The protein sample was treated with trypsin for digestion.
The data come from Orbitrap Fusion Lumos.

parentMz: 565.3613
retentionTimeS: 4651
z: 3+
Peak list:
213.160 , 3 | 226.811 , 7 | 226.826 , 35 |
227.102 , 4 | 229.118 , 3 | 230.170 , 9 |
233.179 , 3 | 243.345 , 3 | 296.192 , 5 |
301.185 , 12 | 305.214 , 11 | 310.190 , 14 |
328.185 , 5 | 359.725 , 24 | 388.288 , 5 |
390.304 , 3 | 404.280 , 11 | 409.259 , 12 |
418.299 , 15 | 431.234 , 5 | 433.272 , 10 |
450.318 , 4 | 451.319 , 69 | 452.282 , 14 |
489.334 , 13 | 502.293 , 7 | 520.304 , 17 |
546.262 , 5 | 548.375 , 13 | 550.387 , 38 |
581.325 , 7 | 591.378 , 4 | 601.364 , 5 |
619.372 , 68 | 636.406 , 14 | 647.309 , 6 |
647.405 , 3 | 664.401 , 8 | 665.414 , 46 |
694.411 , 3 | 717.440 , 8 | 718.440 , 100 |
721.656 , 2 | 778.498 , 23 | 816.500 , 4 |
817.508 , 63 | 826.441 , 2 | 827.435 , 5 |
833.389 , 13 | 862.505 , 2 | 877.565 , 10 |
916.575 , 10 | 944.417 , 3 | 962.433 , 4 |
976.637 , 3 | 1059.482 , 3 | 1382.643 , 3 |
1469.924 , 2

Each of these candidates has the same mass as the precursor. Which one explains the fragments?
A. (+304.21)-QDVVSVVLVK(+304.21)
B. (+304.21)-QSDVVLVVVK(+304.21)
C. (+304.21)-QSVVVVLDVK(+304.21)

It's C: (+304.21)-QSVVVVLDVK(+304.21).

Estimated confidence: secure
Interpreted peaks: b4+ (718.440); y1+ (451.319); b3+ (619.372); b5+ (817.508); y3+ (665.414); y2+ (550.387); y4+ (778.498); b2+ (520.304); cleaved tag (305.214); b6+ (916.575); b1+ (433.272); y5+ (877.565); b2-H2O+ (502.293); internal VLD (328.185); b3-H2O+ (601.364); a3+ (591.378); y3-H2O+ (647.405); internal LD (229.118); internal VL (213.160); y6+ (976.637)
Another precursor seems to contribute: (+304.21)-LAFPEWTDQQR, 3+, precursor 565.63. Ions: y3+ (431.234); b2+ (489.334); y4+ (546.262); b3+ (636.406); y5+ (647.309); y6+ (833.389); y7+ (962.433); y8+ (1059.482)